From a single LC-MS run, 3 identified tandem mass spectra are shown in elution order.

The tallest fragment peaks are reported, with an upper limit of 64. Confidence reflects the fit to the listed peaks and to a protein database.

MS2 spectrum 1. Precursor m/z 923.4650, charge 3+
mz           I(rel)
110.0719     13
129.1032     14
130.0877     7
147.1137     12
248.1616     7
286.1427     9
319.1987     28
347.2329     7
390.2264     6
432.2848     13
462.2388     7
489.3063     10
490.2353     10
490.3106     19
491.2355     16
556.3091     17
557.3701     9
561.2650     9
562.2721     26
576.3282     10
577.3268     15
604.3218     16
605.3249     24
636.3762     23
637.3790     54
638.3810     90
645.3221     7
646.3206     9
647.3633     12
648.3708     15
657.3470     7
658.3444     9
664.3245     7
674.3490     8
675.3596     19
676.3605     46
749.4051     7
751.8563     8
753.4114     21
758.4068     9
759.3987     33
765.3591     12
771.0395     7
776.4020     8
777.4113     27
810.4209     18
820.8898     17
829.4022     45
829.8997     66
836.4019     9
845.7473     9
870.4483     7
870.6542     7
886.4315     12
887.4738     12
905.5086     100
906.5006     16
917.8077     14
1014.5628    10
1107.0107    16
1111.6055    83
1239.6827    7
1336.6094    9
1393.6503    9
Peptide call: RSEAEEAITSFNGHKPPGSSEPITVK
Certainty: highly likely
Calculated monoisotopic mass: 2767.3777 Da | Intensity explained: 28% | Protein: ELAV-like protein 1 (ELAVL1, Q15717)
Peak annotations: 110.0719 is imm H, 129.1032 is y1-H2O, 130.0877 is y1-NH3, 147.1137 is y1, 347.2329 is y3, 556.3091 is y11^2, 557.3701 is y5, 765.3591 is b14^2, 820.8898 is b15-NH3^2, 829.4022 is b15^2, 829.8997 is b15^2+i, 886.4315 is b8, 917.8077 is prec-NH3^3, 1014.5628 is y10, 1111.6055 is y11

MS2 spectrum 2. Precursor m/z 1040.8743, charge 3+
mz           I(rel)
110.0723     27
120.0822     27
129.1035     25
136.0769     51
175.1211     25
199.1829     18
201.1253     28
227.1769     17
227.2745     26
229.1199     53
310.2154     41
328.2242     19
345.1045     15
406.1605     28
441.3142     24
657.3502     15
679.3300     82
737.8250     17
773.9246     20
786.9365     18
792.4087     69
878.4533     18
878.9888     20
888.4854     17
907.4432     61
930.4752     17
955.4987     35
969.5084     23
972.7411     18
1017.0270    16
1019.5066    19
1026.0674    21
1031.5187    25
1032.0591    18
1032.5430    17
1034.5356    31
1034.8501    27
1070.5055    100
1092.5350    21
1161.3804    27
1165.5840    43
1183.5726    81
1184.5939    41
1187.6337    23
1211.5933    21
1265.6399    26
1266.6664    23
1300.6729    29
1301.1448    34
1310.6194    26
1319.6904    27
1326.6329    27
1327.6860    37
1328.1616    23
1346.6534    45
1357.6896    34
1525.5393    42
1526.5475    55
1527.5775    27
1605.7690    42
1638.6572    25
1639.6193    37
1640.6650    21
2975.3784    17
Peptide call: DLLQSKRFQAQSLGTTYIYDIPEMFR
Certainty: highly likely
Calculated monoisotopic mass: 3119.5750 Da | Intensity explained: 43% | Protein: Acetyl-CoA carboxylase 1 (ACACA, Q13085)
Peak annotations: 120.0822 is imm F, 136.0769 is imm Y, 175.1211 is y1, 199.1829 is int LL-CO, 201.1253 is a2, 227.1769 is int LL, 229.1199 is b2, 679.3300 is y5, 786.9365 is b14^2, 792.4087 is y6, 878.9888 is b16-H2O^2, 907.4432 is y7, 969.5084 is b17^2, 1026.0674 is b18^2, 1034.8501 is prec-H2O^3, 1070.5055 is y8, 1165.5840 is y9-H2O, 1183.5726 is y9, 1346.6534 is y10, 1605.7690 is y13

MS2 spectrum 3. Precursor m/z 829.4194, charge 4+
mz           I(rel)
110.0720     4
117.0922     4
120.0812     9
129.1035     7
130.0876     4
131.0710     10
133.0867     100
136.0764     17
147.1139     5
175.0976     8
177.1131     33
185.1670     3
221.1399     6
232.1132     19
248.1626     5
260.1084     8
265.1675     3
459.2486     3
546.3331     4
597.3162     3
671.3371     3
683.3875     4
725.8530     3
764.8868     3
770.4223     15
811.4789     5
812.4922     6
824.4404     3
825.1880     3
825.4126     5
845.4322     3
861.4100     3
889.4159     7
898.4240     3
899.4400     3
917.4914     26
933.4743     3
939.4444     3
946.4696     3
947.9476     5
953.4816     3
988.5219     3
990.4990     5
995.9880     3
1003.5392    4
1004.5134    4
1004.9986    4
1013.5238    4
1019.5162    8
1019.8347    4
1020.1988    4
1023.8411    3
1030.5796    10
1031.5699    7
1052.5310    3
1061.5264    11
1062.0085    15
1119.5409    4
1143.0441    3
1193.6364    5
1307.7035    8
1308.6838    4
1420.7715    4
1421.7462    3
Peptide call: C[Carbamidomethyl]VFALREENKSDMNTVLNYIFSHAQVTK
Certainty: almost certain
Calculated monoisotopic mass: 3313.6224 Da | Intensity explained: 42% | Protein: Acetyl-CoA carboxylase 1 (ACACA, Q13085)
Peak annotations: 110.0720 is imm H, 120.0812 is imm F, 129.1035 is y1-H2O, 130.0876 is y1-NH3, 136.0764 is imm Y, 147.1139 is y1, 232.1132 is a2, 248.1626 is y2, 260.1084 is b2, 459.2486 is y8^2, 546.3331 is y5, 597.3162 is y10^2, 683.3875 is y6, 770.4223 is y7, 889.4159 is b15-H2O^2, 898.4240 is b15^2, 917.4914 is y8, 933.4743 is y16^2, 939.4444 is b16-NH3^2, 946.4696 is y24^3, 947.9476 is b16^2, 995.9880 is b17-NH3^2, 1030.5796 is y9, 1061.5264 is b18^2, 1119.5409 is b9, 1143.0441 is b19^2, 1193.6364 is y10, 1307.7035 is y11, 1420.7715 is y12

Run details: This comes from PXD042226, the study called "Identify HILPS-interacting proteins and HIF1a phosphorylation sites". The sample was prepared from Homo sapiens. Conditions of this sample: material: RNA pull-down eluate; treatment: bait: biotinylated sense HILPS RNA. Digestion enzyme: trypsin. The peptide ions were fragmented by HCD; the mass spectrometer was Q Exactive.